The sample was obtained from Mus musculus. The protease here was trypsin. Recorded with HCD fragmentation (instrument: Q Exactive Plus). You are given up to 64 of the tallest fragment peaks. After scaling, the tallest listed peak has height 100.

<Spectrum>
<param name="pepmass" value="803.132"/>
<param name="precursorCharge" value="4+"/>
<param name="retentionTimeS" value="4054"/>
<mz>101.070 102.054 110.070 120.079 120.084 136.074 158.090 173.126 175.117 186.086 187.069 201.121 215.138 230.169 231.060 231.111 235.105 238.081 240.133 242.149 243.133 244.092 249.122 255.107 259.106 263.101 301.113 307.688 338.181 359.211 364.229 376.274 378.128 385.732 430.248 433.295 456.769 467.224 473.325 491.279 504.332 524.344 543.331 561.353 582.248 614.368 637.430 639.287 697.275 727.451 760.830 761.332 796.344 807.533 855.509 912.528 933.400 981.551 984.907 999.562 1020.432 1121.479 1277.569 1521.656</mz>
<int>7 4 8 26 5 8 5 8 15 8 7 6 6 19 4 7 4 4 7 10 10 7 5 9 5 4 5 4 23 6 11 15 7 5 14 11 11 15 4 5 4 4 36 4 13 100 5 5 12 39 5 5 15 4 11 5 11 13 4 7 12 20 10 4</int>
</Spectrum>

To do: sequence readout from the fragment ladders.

Precursor: m/z 803.132; charge: 4+; neutral mass: 3208.499 Da.

y fragments, read from the C-terminus, starting with one water and one proton (19.018):
y1 175.117: +156.099 = R
y2 338.181: +163.064 = Y
y3 467.224: +129.043 = E
y4 582.248: +115.024 = D
y5 697.275: +115.027 = D
y6 796.344: +99.069 = V
y7 933.400: +137.056 = H
y8 1020.432: +87.032 = S
y9 1121.479: +101.047 = T
y? 1277.569: +156.090 = a gap consistent with R, or G + V
Spacing between the final y ion and MH+: 1931.94 = a stretch of undetermined residues

b series (read from the N-terminus; start 1.007, a proton):
b1 359.211: +358.204 = E with the terminal +229.16
b2 430.248: +71.037 = A
b3 543.331: +113.083 = L/I
b4 614.368: +71.037 = A
b5 727.451: +113.083 = L/I
b6 855.509: +128.058 = Q
b7 912.528: +57.019 = G
b8 999.562: +87.034 = S

Joining the ladders at b 999.562 and y 1277.569: 933.38 = a stretch of undetermined residues

Partial sequence: (tmt)-EALALQGS{933.38}{156.090}TSHVDDEYR. Leu and Ile weigh the same, so both are written L.

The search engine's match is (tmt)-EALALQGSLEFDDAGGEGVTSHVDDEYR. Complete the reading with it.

LEFDDAGGE weighs 933.372, for the gap of 933.38.
GV weighs 156.090, for the gap of 156.090.
Total: 3208.500 Da calculated, 3208.499 Da from the precursor.

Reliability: confident, 99%
Peak labels:
mz,ion
101.07,imm(Q)
102.05,imm(E)
110.07,imm(H)
120.08,imm(F)
136.07,imm(Y)
158.09,y1-NH3
173.13,internal SL-CO
175.12,y1
186.09,internal QG
187.07,internal DA
201.12,internal SL
215.14,internal LE-CO
230.17,tag ion
231.06,internal DD
235.11,internal FD-CO
242.15,internal LQ
243.13,internal LE
244.09,internal DAG
263.10,internal FD
301.11,internal DAGG
338.18,y2
359.21,b1
378.13,internal FDD
430.25,b2
467.22,y3
543.33,b3
582.25,y4
614.37,b4
639.29,y11++
697.28,y5
727.45,b5
760.83,y14++
761.33,y14++ M+1
796.34,y6
855.51,b6
912.53,b7
933.40,y7
981.55,b8-H2O
984.91,y18++
999.56,b8
1020.43,y8
1121.48,y9
1277.57,y11